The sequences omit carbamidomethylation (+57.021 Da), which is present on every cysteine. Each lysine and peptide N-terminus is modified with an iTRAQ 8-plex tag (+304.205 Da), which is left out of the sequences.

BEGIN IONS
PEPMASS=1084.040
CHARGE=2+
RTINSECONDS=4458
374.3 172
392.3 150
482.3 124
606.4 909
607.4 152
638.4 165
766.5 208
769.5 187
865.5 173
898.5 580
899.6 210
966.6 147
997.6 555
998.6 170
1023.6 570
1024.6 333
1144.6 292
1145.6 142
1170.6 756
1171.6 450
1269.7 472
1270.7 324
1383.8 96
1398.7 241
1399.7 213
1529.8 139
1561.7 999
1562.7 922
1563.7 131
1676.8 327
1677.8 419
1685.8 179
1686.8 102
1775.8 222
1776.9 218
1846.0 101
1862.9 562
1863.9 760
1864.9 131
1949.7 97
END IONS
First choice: SVDYEVFGTVQGVCFR (0.99)
Modifications: only the fixed ones
Elemental formula: C90[13C]7H147N24[15N]O29S
Theoretical neutral mass: 2166.0722 Da
Bonds covered: 13 of 15
Protein match: Acylphosphatase-2 (Acyp2, P35745)
Measured neutral mass: 2166.065 Da
Order not shown by the fragments: G12-V13, F15-R16
Explained peaks:
482.3,y3
638.4,y5
766.5,y6
865.5,y7
966.6,y8
1023.6,y9
1170.6,y10
1269.7,y11
1398.7,y12
1561.7,y13
1676.8,y14
1775.8,y15
392.3,b1
606.4,b3
769.5,b4
898.5,b5
997.6,b6
1144.6,b7
1529.8,b11
1685.8,b13
1846.0,b14
1383.8,b10-H2O
607.4,b3 iso1
899.6,b5 iso1
998.6,b6 iso1
1024.6,y9 iso1
1145.6,b7 iso1
1171.6,y10 iso1
1270.7,y11 iso1
1399.7,y12 iso1
1562.7,y13 iso1
1677.8,y14 iso1
1686.8,b13 iso1
1776.9,y15 iso1

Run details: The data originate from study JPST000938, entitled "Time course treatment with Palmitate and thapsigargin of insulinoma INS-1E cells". Material from Rattus rattus was analysed. Sample conditions: material: INS-1E insulinoma cells; strain: INS-1E. For digestion, trypsin was used. Tandem mass spectra were obtained on LTQ Orbitrap Velos by means of CID fragmentation. Fragment m/z values are accurate only to about 0.5.